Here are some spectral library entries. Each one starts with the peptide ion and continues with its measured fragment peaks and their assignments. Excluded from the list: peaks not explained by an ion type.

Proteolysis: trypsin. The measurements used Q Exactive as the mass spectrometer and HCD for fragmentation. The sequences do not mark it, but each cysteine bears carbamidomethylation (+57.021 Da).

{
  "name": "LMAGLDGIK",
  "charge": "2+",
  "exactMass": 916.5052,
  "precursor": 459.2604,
  "mz": [673.388, 217.137, 317.219, 602.354, 432.247, 804.430, 286.141, 245.131, 343.162, 357.178, 545.331, 260.199, 242.151, 655.379, 260.107, 242.187],
  "RelativeIntensity": [999, 839, 617, 342, 267, 210, 176, 162, 147, 66, 66, 55, 50, 48, 48, 32],
  "ann": ["y7", "a2", "y3", "y6", "y4", "y8", "int(GLD)", "b2", "int(GLDG)", "int(AGLD)", "y5", "y2", "int(AGL)", "y7-H2O", "int(MAG)", "y2-H2O"]
}
How sure: very strong, 99%

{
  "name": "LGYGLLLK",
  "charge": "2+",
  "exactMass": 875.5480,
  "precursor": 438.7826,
  "mz": [763.473, 260.198, 334.177, 278.114, 363.203, 284.197, 391.199, 476.289, 543.391, 373.280, 706.453, 504.285, 397.282, 242.187],
  "RelativeIntensity": [999, 977, 738, 683, 682, 672, 610, 550, 548, 500, 409, 372, 106, 93],
  "ann": ["y7", "y2", "b3", "int(GYG)", "a4", "int(GLL)", "b4", "a5", "y5", "y3", "y6", "b5", "int(GLLL)", "y2-H2O"]
}
How sure: very strong, 99%

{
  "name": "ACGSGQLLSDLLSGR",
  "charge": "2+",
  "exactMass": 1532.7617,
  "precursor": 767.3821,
  "mz": [860.486, 747.401, 545.343, 973.574, 1302.708, 232.075, 319.173, 1245.676, 842.472, 432.256, 660.366, 273.120, 1101.631, 289.096],
  "RelativeIntensity": [999, 880, 790, 678, 501, 256, 236, 210, 204, 196, 169, 86, 82, 82],
  "ann": ["y8", "y7", "y5", "y9", "y13", "b2", "y3", "y12", "y8-H2O", "y4", "y6", "int(SGQ)", "y10", "b3"]
}
How sure: strong, 85%
Also possible: ACGSGQLLSDLISGR (very weak, 5%)